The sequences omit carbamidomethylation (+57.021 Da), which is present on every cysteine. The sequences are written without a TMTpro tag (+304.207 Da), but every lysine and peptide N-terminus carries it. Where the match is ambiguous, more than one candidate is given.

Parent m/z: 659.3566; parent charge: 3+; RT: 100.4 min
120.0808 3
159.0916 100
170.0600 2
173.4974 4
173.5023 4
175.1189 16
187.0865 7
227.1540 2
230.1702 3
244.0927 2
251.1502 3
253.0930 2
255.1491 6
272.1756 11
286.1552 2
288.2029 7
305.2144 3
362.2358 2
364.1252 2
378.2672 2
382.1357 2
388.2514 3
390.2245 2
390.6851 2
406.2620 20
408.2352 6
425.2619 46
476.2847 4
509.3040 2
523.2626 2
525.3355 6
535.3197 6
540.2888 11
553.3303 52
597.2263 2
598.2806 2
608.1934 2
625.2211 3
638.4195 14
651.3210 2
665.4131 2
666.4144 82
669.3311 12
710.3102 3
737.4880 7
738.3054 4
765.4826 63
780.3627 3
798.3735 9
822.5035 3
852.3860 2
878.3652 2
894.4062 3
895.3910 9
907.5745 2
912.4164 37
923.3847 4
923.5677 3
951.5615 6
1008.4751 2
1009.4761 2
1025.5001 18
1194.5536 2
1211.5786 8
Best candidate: TFLVWINEEDHLR
Match probability: 0.99
Next best: nothing close
Modified residues: only the fixed ones
Theoretical neutral mass: 1975.0488 Da
Precursor error: -0.4 ppm
Intensity explained: 88%
Cleavages seen: 12 of 12
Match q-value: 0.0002
Residues whose order the peaks leave open: none
Marked peaks: 159.0916 [Imm-W], 666.4144 [b3], 765.4826 [b4], 553.3303 [b2], 425.2619 [y3], 912.4164 [y7], 406.2620 [b1], 1025.5001 [y8], 175.1189 [y1], 638.4195 [a3], 669.3311 [y5], 540.2888 [y4], 895.3910 [y7-NH3], 798.3735 [y6], 1211.5786 [y9], 737.4880 [a4], 288.2029 [y2], 525.3355 [a2], 408.2352 [y3-NH3], 535.3197 [b2-H2O], 951.5615 [b5], 923.5677 [a5], 305.2144 [whole tag], 251.1502 [internal-HL], 780.3627 [y6-H2O], 120.0808 [Imm-F], 894.4062 [y7-H2O], 244.0927 [internal-NE], 1009.4761 [y8-NH3 isotope], 1008.4751 [y8-NH3], 286.1552 [internal-VW], 523.2626 [y4-NH3], 378.2672 [a1], 253.0930 [internal-DH], 382.1357 [internal-EDH], 651.3210 [y5-H2O], 390.6851 [y6-H2O²⁺], 364.1252 [internal-EDH-H2O], 1194.5536 [y9-NH3]

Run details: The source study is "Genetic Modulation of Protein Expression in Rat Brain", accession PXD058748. Organism(s): Rattus norvegicus. The protease used was trypsin. The mass spectrometer used was Orbitrap Fusion, with HCD as the fragmentation method.